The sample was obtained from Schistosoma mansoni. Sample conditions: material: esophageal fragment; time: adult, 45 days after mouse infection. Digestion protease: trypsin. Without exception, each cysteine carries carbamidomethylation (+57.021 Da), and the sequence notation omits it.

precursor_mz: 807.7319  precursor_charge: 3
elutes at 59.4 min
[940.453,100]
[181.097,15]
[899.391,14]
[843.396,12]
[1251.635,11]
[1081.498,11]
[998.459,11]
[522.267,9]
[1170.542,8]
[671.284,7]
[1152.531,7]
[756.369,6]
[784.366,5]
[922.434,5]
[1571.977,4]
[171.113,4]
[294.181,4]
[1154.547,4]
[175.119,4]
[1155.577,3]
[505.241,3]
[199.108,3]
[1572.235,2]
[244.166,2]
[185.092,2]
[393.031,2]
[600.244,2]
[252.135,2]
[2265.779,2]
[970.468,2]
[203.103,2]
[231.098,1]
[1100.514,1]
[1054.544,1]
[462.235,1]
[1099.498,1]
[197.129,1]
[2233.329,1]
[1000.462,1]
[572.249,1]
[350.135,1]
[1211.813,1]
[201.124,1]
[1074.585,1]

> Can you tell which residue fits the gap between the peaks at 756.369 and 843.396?
gap=87.027; residue=serine (S); residue mass=87.032

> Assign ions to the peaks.
175.12	y1
522.27	y4
756.37	y6
843.40	y7
940.45	y8
1251.64	y11
231.10	b2
600.24	b5
671.28	b6
784.37	b7
899.39	b8
998.46	b9
1099.50	b10
1170.54	b11
505.24	y4-NH3
922.43	y8-H2O
1081.50	b10-H2O
1152.53	b11-H2O
203.10	a2
572.25	a5
970.47	a9
171.11	int PT-CO
181.10	int PT-H2O
185.09	int PS
199.11	int PT
201.12	int VT

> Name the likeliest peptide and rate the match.
TETMHALDVTAPTLPSSFPSYR
How sure: 99%